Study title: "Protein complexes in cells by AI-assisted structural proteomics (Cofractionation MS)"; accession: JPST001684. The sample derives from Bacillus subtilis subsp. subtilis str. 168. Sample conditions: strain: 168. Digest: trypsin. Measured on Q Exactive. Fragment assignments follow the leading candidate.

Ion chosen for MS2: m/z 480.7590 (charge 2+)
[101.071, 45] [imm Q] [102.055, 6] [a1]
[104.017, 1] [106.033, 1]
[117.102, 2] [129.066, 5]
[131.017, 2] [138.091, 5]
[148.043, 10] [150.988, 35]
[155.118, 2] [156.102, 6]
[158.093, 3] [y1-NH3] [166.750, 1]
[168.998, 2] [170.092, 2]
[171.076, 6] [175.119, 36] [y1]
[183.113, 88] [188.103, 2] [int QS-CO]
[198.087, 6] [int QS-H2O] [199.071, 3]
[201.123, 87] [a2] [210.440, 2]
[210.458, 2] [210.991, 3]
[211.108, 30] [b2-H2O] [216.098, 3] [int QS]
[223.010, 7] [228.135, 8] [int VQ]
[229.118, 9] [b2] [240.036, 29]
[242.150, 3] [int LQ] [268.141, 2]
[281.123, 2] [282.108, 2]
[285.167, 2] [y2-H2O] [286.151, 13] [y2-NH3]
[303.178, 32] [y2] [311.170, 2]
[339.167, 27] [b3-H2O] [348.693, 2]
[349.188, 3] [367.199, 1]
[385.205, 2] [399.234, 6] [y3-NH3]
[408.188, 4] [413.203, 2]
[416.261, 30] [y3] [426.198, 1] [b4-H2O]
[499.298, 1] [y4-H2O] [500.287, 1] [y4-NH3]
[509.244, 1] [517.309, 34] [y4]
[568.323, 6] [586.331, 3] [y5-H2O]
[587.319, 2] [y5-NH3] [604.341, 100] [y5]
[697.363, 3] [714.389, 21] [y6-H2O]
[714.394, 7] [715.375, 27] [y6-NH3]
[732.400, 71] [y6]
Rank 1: EVQSTLQR [99%]
PTMs: none
Chemical formula: C39H69N13O15
Calculated mass: 959.5036 Da
Mass error: -0.2 ppm
Cleavages seen: 6 of 7
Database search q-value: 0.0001
Protein: ATP synthase subunit beta (atpD, P37809)
Position in protein: 369-376
Species: Bacillus subtilis
Observed mass: 959.503 Da